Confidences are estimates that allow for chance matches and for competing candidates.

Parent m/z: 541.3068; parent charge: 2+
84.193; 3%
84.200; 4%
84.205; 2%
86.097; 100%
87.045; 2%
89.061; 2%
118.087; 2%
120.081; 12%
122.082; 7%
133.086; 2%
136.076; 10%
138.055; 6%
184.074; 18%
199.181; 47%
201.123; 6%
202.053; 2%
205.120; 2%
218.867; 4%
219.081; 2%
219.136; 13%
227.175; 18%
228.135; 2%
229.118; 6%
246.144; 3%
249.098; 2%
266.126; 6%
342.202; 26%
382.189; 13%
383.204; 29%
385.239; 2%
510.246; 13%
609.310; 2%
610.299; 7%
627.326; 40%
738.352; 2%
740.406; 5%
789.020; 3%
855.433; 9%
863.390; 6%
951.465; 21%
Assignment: ILDIPFHQV
Match confidence: very high
Molecular formula: C52H80N12O13
Calculated mass: 1080.5968 Da
Precursor mass error: +2.1 ppm
Matched intensity: 73%
Bond coverage: 6 of 8
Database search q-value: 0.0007
Protein match: Mitochondrial tRNA-specific 2-thiouridylase 1 (TRMU, O75648)
Organism: Homo sapiens
Observed mass: 1080.599 Da
Fragment matches: 86.097 (immonium L/I), 199.181 (a2), 627.326 (y5), 383.204 (y3), 342.202 (b3), 227.175 (b2), 510.246 (int PFHQ), 382.189 (int PFH), 120.081 (immonium F), 855.433 (y7), 610.299 (y5-NH3), 229.118 (y2-NH3), 266.126 (int HQ), 740.406 (y6), 246.144 (y2), 118.087 (y1), 228.135 (y2-H2O)

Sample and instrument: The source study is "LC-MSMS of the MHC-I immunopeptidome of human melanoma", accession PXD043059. The sample comes from Homo sapiens. Sample preparation did not include digestion with a protease. Instrument used: orbitrap.